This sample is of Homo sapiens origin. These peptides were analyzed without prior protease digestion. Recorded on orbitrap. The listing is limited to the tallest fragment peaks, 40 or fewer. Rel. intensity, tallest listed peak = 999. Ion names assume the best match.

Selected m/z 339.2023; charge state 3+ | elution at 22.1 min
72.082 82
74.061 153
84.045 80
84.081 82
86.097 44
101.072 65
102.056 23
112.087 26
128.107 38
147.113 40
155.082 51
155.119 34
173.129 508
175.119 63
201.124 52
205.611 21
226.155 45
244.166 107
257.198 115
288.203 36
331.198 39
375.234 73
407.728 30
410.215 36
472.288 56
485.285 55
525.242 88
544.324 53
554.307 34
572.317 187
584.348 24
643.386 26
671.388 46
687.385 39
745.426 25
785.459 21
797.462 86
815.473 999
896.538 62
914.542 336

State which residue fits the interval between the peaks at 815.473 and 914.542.
A difference of 99.069 is observed; it matches valine (V), residue mass 99.068.

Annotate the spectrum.
imm V	72.08
y1++	74.06
imm Q-NH3	84.05
imm K-NH3	84.08
imm L/I	86.10
imm Q	101.07
imm R-NH3	112.09
y1+	147.11
a2+	173.13
b2+	201.12
y2-H2O+	226.16
y2+	244.17
y3+	331.20
internal SRIQ	485.29
y7-H2O+	797.46
y7+	815.47
y8-H2O+	896.54
y8+	914.54

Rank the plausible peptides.
TVSRIQSPK (95%)